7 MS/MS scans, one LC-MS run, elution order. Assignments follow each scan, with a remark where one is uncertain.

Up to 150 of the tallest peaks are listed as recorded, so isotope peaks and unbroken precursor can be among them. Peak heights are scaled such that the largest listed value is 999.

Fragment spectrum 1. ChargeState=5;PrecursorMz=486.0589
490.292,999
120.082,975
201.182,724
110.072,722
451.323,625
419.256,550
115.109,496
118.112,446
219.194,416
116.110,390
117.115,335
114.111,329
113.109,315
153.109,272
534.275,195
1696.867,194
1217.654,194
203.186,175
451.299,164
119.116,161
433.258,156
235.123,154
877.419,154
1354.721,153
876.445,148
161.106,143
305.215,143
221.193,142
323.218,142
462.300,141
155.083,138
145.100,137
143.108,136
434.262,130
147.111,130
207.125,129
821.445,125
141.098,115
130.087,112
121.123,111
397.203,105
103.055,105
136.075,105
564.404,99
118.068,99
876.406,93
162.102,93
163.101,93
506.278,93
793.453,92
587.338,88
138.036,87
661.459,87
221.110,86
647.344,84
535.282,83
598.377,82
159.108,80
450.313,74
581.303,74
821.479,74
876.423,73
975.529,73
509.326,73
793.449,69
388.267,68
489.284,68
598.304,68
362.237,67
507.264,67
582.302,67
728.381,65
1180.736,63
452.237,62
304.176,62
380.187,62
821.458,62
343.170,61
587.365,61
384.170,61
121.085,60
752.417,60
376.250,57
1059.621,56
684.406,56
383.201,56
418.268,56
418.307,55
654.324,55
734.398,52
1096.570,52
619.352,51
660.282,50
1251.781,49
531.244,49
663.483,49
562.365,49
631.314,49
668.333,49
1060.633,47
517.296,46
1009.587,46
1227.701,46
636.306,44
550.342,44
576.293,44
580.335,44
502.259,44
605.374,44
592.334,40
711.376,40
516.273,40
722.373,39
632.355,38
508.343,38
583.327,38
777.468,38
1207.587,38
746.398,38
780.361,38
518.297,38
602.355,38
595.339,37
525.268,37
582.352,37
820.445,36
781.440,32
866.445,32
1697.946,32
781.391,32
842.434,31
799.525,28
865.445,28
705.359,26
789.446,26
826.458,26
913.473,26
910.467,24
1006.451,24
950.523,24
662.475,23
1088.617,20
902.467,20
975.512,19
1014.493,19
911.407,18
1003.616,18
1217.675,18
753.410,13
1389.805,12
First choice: [iTRAQ8plex]-NAPPHPGIEHIGGDMFK[iTRAQ8plex] picked at isotope +1
Probability correct: 0.99
Monoisotopic mass: 2424.2834 Da
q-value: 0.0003
Peak identities:
110.072,Imm-H
113.109,reporter
114.111,reporter
115.109,reporter
116.110,reporter
117.115,reporter
118.112,reporter
119.116,reporter
121.123,reporter
419.256,b1
451.323,y1
452.237,b10³⁺
462.300,a2
490.292,b2
581.303,y13³⁺
587.338,b3
598.377,y2
631.314,int(PHPGIE)
684.406,b4
734.398,b11²⁺
821.458,b5
826.458,y4-H2O
975.529,b7
1088.617,b8
1217.654,b9
1354.721,b10
1696.867,b14

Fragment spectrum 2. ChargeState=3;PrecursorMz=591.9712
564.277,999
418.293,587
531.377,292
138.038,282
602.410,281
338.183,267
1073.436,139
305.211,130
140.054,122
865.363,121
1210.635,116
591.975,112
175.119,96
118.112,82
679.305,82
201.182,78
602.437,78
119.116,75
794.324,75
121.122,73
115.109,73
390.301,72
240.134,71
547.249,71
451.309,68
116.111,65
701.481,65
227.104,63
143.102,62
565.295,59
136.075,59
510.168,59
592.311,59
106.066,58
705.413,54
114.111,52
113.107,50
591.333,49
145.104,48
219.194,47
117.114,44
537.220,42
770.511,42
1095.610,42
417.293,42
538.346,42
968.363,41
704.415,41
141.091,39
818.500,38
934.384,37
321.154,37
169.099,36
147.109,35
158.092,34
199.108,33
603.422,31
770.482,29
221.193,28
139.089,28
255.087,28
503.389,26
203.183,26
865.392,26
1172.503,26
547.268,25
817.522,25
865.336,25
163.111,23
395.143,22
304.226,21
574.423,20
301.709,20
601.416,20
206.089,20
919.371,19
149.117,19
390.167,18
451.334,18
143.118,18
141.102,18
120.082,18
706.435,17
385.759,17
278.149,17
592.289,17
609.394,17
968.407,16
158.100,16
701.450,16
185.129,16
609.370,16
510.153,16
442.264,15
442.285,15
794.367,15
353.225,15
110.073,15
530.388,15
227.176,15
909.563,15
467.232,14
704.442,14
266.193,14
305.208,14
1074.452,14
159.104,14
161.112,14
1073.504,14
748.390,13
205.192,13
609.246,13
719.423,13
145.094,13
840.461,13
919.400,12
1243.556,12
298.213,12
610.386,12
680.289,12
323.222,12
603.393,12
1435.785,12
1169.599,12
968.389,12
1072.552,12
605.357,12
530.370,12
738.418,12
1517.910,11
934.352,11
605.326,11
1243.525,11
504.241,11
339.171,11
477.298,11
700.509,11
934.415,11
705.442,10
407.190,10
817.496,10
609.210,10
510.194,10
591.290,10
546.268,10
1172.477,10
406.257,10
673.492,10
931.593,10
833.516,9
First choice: not identified

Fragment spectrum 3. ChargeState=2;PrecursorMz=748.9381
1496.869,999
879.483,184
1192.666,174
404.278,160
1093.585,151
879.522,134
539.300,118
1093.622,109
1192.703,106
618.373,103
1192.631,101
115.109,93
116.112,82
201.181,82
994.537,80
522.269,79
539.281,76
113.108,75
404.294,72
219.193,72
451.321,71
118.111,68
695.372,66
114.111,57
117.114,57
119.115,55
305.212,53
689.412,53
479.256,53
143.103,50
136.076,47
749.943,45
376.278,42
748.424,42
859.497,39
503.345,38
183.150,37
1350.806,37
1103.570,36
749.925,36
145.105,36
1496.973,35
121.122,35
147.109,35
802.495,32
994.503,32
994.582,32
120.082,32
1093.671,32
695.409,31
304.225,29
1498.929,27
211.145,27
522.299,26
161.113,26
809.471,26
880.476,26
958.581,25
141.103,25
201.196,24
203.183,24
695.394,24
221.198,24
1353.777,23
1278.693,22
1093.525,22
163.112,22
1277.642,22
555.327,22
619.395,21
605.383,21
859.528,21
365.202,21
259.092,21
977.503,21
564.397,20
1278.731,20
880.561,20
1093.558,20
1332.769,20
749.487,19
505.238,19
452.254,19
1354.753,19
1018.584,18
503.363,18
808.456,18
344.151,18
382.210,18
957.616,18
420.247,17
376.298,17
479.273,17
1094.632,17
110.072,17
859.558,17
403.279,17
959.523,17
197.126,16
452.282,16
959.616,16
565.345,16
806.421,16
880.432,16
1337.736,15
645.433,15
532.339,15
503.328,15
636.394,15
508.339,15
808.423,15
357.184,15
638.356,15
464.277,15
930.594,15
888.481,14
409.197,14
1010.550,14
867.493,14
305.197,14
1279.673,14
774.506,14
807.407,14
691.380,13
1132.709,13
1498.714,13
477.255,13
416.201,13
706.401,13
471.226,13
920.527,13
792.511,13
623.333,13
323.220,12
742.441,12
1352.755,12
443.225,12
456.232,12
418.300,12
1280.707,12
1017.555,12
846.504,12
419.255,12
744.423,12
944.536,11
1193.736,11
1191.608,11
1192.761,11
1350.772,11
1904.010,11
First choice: [iTRAQ8plex]-VVDALGVPID[Dehydrated]GR
Probability correct: 0.80
Peak identities:
113.108,reporter
114.111,reporter
115.109,reporter
116.112,reporter
117.114,reporter
118.111,reporter
119.115,reporter
121.122,reporter
305.212,tag ion
376.278,a1
404.278,b1
503.345,b2
522.269,y5-NH3
539.300,y5
618.373,b3
638.356,y6
689.412,b4
695.394,y7
802.495,b5
808.456,y8
859.528,b6
879.522,y9
930.594,a7
958.581,b7
977.503,y10-NH3
994.537,y10
1093.585,y11
1496.869,precursor

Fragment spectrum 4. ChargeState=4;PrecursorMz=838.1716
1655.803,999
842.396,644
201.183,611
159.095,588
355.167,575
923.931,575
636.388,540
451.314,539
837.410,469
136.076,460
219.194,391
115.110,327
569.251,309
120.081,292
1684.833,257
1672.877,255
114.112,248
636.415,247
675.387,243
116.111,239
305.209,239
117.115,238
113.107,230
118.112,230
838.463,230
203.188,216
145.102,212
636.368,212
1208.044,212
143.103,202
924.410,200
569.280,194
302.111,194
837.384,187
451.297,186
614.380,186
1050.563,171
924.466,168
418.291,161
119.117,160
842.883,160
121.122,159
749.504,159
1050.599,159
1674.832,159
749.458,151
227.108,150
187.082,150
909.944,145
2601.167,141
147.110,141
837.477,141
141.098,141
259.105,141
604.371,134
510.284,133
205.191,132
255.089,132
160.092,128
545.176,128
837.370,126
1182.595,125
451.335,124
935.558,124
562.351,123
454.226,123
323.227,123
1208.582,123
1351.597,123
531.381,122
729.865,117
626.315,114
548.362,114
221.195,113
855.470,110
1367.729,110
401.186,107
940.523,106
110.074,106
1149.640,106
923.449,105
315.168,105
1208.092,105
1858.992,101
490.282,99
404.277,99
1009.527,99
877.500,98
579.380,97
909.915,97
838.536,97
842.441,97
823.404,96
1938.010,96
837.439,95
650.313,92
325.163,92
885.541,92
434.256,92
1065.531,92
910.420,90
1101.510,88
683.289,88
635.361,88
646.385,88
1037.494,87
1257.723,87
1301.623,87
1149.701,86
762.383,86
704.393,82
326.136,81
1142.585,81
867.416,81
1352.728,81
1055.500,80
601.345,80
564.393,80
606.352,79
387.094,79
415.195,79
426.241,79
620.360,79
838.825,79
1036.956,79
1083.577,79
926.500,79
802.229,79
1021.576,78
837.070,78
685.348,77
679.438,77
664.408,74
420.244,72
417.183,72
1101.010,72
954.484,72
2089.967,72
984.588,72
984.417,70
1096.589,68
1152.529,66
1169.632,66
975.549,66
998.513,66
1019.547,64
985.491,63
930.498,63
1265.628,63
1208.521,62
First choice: [iTRAQ8plex]-GQRPEFYFED[Dehydrated]GAYPEQVDWIGQK[iTRAQ8plex]
Probability correct: 0.85
Monoisotopic mass: 3348.6665 Da
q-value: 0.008
Protein: NAD(P)-binding domain-containing protein (Ahy_A04g019770, A0A445DGI7)
Residues: 156-178
Peak identities:
113.107,reporter
114.112,reporter
115.110,reporter
116.111,reporter
117.115,reporter
118.112,reporter
119.117,reporter
121.122,reporter
136.076,Imm-Y
159.095,Imm-W
305.209,tag ion
415.195,int(DWI)
451.314,y1
454.226,int(PEQV)
490.282,b2
510.284,b6²⁺
562.351,y2-NH3
569.251,int(PEQVD)
579.380,y2
636.388,y3
646.385,b3
729.865,b9²⁺
842.396,b12²⁺
855.470,b5-NH3
923.931,b13²⁺
935.558,y5
1019.547,b6
1036.956,b15²⁺
1050.599,y6
1101.010,b16²⁺
1101.510,b16²⁺+i
1149.640,y7
1182.595,b7
1208.044,b18²⁺
2601.167,b19

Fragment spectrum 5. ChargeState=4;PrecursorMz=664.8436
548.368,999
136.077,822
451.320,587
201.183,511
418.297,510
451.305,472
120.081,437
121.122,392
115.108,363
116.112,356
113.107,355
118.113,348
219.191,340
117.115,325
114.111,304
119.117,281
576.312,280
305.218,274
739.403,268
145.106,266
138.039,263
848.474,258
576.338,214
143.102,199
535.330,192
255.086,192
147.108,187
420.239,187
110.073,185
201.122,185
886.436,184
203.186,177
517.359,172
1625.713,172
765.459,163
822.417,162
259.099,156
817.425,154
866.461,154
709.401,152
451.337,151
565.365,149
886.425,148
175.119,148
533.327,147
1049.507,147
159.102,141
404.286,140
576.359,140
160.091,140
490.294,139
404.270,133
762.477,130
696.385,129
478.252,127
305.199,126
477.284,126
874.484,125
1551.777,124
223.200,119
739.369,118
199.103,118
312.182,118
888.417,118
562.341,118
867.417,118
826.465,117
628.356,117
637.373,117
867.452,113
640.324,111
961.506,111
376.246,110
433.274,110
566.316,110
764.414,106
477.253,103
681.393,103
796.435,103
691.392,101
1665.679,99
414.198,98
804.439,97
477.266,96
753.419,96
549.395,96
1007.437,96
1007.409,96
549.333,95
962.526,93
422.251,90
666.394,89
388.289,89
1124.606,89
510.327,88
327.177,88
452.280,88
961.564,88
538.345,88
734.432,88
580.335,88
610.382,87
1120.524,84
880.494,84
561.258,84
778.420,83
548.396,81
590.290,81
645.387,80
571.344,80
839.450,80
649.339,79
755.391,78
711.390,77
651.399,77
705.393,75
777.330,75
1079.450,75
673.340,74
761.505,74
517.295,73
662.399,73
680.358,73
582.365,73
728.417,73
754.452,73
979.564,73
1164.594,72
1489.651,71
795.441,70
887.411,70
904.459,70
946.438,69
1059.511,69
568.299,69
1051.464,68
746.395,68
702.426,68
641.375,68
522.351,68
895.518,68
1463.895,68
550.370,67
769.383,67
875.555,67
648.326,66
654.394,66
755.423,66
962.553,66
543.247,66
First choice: [iTRAQ8plex]-DGVYM[Oxidation]YFEDNAGVIVN[Deamidated]PK[iTRAQ8plex]
Probability correct: 0.80
Lower-ranked matches: [iTRAQ8plex]-DGVYM[Oxidation]YFEDNAGVIVNPK[iTRAQ8plex] picked at isotope +1, 0.10; [iTRAQ8plex]-DGVYM[Oxidation]YFEDN[Deamidated]AGVIVNPK[iTRAQ8plex], 0.05
Peak identities (best match):
113.107,reporter
114.111,reporter
115.108,reporter
116.112,reporter
117.115,reporter
118.113,reporter
119.117,reporter
121.122,reporter
136.077,Imm-Y
420.239,b1
451.320,y1
477.266,b2
548.368,y2
576.338,b3
739.403,b4
762.477,y4
795.441,y12-H2O²⁺
804.439,y12²⁺
875.555,y5
886.425,b5
1049.507,b6
1625.713,b11
1665.679,b12-NH3

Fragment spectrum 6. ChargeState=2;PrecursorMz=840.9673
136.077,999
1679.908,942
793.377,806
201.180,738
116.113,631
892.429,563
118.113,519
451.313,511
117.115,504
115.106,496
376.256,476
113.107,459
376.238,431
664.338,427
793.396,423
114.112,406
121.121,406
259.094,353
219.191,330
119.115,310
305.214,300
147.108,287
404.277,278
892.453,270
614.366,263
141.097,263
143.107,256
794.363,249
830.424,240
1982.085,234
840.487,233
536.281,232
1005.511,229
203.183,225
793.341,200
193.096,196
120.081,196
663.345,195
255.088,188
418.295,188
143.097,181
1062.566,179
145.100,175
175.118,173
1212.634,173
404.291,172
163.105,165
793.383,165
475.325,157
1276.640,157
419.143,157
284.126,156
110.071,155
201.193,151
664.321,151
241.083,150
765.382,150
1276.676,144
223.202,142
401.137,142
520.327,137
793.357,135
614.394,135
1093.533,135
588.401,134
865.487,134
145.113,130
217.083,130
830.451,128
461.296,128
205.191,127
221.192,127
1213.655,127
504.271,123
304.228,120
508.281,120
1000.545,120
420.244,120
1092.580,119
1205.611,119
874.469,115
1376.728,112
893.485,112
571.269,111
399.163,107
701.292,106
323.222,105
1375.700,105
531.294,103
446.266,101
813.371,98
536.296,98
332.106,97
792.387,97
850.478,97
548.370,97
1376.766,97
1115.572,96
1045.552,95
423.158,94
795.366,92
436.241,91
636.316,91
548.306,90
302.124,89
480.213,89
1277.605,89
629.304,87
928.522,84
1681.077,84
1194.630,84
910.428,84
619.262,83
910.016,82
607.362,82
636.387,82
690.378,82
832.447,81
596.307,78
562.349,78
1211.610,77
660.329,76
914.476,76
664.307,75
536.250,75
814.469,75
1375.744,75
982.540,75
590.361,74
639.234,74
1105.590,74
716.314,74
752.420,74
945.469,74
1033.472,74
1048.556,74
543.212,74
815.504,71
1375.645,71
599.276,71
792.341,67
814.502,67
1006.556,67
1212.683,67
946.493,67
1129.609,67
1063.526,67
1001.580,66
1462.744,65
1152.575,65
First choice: [iTRAQ8plex]-VALFDGIEEGGIR picked at isotope +1
Probability correct: 0.65
Peak identities:
113.107,reporter
114.112,reporter
115.106,reporter
116.113,reporter
117.115,reporter
118.113,reporter
119.115,reporter
121.121,reporter
175.118,y1
404.277,b1
475.325,b2
531.294,y5
588.401,b3
660.329,y6
830.424,y8
850.478,b5
945.469,y9
1205.611,y11
1276.640,y12
1679.908,precursor

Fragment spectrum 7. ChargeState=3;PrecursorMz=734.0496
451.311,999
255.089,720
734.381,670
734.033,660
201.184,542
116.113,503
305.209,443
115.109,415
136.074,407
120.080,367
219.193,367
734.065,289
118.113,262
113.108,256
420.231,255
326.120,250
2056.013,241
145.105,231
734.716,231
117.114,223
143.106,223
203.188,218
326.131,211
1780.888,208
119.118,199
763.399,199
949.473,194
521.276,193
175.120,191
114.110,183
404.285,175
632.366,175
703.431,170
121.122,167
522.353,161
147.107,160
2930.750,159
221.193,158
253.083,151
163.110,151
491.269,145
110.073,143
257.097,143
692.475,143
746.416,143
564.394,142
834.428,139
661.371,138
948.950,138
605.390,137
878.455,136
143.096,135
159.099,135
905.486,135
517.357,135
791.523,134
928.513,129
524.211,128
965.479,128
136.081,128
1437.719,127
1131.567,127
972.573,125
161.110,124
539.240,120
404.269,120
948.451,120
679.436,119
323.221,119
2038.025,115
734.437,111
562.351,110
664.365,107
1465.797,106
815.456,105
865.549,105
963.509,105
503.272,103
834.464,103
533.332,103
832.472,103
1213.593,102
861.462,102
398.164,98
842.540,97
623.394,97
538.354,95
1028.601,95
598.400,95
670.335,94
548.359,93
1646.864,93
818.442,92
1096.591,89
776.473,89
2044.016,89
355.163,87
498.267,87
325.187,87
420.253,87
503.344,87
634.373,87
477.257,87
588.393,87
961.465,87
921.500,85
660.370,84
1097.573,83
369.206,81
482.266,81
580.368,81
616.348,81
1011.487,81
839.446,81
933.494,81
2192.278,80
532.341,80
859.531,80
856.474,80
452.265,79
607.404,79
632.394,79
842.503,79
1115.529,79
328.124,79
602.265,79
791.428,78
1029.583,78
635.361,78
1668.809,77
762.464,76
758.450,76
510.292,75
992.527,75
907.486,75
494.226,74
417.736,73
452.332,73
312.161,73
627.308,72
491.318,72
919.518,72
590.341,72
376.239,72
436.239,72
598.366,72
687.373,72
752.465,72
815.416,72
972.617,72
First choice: [iTRAQ8plex]-N[Deamidated]TLEAAFNAEFNEIRR
Probability correct: 0.55
Peak identities:
113.108,reporter
114.110,reporter
115.109,reporter
116.113,reporter
117.114,reporter
118.113,reporter
119.118,reporter
121.122,reporter
175.120,y1
417.736,y6²⁺
503.272,b2-H2O
634.373,b3
763.399,b4
834.464,b5
905.486,b6
963.509,y7
1131.567,y9-NH3
1437.719,y12
1780.888,y15

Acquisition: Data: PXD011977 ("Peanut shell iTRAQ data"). Species: Arachis hypogaea. The sample: run type: fraction series; material: shell; extract: high-pH reversed-phase peptide fraction; itraq channels: mixed treatment conditions. Protease used: trypsin. For these measurements the instrument was TripleTOF 5600.